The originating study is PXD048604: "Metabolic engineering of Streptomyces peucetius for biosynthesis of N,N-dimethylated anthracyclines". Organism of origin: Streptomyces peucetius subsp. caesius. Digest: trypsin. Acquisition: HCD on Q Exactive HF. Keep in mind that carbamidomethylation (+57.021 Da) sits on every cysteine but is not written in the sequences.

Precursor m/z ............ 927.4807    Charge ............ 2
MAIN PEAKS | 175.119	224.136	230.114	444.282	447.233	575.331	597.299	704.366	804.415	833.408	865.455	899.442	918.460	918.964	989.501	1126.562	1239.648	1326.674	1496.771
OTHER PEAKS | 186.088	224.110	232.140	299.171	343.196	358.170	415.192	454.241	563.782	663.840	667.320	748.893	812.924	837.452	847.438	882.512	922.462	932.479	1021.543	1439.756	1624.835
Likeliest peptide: TQQGLSLHGVEEKSQGR
Match confidence: confident
Not ruled out: none found
Mods: none
Formula: C76H128N26O28
Calculated mass: 1852.9391 Da
Intensity explained: 84%
Bond coverage: 14 of 16
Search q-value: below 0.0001
Ion assignments:
| m/z | ion |
|---|---|
| 175.119 | y1 |
| 186.088 | QG internal |
| 230.114 | b2 |
| 232.140 | y2 |
| 299.171 | QGL internal |
| 358.170 | b3 |
| 415.192 | b4 |
| 447.233 | y4 |
| 563.782 | y10^2+ |
| 575.331 | y5 |
| 597.299 | b6-H2O |
| 663.840 | y12^2+ |
| 704.366 | y6 |
| 748.893 | y14^2+ |
| 804.415 | y15-NH3^2+ |
| 812.924 | y15^2+ |
| 833.408 | y7 |
| 837.452 | a8 |
| 847.438 | b8-H2O |
| 865.455 | b8 |
| 918.460 | precursor-H2O^2+ |
| 918.964 | precursor-NH3^2+ |
| 922.462 | b9 |
| 932.479 | y8 |
| 989.501 | y9 |
| 1021.543 | b10 |
| 1126.562 | y10 |
| 1239.648 | y11 |
| 1326.674 | y12 |
| 1439.756 | y13 |
| 1496.771 | y14 |
| 1624.835 | y15 |